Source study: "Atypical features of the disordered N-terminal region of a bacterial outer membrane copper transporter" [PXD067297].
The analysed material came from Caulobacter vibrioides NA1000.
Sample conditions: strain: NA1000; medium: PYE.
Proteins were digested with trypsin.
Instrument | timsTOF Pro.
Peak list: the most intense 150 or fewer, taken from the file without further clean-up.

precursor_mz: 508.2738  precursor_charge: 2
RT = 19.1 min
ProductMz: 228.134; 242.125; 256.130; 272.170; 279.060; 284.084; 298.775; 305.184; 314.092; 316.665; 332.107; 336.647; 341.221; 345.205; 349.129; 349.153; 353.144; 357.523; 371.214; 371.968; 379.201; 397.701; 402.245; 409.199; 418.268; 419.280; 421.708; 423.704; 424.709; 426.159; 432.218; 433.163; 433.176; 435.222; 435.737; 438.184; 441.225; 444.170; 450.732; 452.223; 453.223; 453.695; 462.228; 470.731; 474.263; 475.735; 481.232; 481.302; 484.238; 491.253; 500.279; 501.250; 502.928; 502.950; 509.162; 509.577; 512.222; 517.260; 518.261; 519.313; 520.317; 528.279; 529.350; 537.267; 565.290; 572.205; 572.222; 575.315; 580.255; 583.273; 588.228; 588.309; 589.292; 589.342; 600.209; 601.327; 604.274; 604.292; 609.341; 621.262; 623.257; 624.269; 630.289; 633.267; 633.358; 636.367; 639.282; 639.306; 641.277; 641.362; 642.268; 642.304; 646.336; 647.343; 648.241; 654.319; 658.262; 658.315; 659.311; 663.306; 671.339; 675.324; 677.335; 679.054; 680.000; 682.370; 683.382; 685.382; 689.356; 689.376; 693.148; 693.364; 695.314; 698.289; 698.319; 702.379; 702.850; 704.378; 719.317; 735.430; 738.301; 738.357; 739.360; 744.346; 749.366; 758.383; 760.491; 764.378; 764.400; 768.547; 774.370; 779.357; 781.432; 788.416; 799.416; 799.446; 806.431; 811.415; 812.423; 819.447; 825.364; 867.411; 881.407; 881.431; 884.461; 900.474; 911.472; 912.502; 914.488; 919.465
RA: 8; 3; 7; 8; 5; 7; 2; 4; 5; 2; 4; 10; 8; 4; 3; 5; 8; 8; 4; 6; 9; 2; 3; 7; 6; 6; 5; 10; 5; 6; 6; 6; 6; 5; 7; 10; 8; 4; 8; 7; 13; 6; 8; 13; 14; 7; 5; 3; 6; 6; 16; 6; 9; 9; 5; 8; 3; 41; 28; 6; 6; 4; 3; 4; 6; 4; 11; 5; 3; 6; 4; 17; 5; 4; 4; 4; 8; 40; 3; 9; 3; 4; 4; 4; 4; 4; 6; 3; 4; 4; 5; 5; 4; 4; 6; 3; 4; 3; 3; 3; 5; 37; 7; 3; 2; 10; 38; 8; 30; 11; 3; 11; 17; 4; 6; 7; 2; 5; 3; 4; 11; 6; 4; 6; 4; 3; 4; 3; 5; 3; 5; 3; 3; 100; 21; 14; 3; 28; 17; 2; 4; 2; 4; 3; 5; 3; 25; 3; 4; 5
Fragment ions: y(3) +GTK at 305.184, y(5) +PD at 517.260, y(6) +S at 604.292, y(7) +A at 675.324, y(8) +I at 788.416, b(2) +NI at 228.134, b(3) +I at 341.221, y(9)-NH3 at 884.461, b(7)-H2O at 693.364, internal-ASP at 256.130, y(5)+i at 518.261
Possible sequences: {"NIIASPDGTK": 0.90}
Mods: none
Elemental formula: C43H74N12O16
Theoretical neutral mass: 1014.5346 Da
Precursor mass error: -1.5 ppm
Matched intensity: 24%
Bond coverage: 5 of 9
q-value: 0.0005
From protein: L-sorbosone dehydrogenase (CCNA_00817, A0A0H3C4N5)
Order taken from the database: N1-I2, P6-D7, G8-K10